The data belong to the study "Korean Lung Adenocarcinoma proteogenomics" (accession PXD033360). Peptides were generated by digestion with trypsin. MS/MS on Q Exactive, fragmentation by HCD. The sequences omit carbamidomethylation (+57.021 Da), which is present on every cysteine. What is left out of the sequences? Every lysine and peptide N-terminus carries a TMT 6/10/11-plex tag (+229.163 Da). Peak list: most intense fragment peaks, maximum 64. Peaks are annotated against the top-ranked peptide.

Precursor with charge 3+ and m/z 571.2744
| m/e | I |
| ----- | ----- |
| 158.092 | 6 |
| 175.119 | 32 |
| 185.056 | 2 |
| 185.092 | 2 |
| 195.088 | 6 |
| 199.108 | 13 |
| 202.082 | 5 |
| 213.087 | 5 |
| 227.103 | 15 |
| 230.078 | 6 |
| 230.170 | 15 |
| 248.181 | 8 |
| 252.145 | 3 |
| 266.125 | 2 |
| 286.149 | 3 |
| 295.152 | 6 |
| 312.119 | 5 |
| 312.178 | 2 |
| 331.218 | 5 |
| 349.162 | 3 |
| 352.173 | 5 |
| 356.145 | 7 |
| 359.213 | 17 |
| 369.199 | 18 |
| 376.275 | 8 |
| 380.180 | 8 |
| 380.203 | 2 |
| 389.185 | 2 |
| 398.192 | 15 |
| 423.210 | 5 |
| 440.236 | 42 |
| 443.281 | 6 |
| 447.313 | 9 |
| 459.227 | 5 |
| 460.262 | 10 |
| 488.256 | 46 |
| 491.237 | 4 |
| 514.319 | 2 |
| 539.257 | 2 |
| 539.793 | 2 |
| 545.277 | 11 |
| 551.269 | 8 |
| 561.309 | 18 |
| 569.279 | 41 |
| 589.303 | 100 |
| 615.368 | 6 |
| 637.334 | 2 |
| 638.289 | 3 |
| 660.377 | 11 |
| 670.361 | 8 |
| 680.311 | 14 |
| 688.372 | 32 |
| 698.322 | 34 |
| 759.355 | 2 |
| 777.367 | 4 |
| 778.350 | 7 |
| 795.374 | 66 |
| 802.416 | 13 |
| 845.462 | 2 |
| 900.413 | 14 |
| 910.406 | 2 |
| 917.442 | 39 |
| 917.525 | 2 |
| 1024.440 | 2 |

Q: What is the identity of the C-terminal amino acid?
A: Arginine (R)

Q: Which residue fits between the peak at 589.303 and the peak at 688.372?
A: For a gap of 99.069, the match is valine (V), with residue mass 99.068.

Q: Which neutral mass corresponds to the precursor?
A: 1710.801 Da. Working: subtract the proton mass 1.00728 from the m/z, then multiply by 3.

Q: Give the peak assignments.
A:
m/z 175.119: y1 +R
m/z 312.178: y2 +H
m/z 369.199: y3 +G
m/z 440.236: y4 +A
m/z 569.279: y5 +E
m/z 698.322: y6 +E
m/z 795.374: y7 +P
m/z 398.192: y7++
m/z 910.406: y8 +D
m/z 1024.440: y9 +N
m/z 359.213: b1 +E
m/z 488.256: b2 +E
m/z 589.303: b3 +T
m/z 688.372: b4 +V
m/z 802.416: b5 +N
m/z 917.442: b6 +D
m/z 158.092: y1-NH3
m/z 295.152: y2-NH3
m/z 352.173: y3-NH3
m/z 423.210: y4-NH3
m/z 551.269: y5-H2O
m/z 680.311: y6-H2O
m/z 777.367: y7-H2O
m/z 778.350: y7-NH3
m/z 389.185: y7-H2O++
m/z 670.361: b4-H2O
m/z 900.413: b6-NH3
m/z 331.218: a1
m/z 460.262: a2
m/z 561.309: a3
m/z 660.377: a4
m/z 185.092: internal-DP-CO
m/z 195.088: internal-GH
m/z 199.108: internal-PE-CO
m/z 202.082: internal-ND-CO
m/z 213.087: internal-DP
m/z 227.103: internal-PE
m/z 230.078: internal-ND
m/z 266.125: internal-AGH
m/z 356.145: internal-PEE
m/z 230.170: intact tag

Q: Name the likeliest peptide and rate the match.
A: EETVNDPEEAGHR
Confidence in the match: 0.99

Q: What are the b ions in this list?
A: b1, b2, b3, b4, b5 and b6.

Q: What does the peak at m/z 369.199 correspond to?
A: The signal at m/z 369.199 corresponds to y3, namely the last 3 residues (GHR), charge 1+.

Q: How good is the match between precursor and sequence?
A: Since the calculated m/z is 571.2743, the error works out to +0.1 ppm.

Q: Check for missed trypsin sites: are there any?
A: Missed cleavages: none.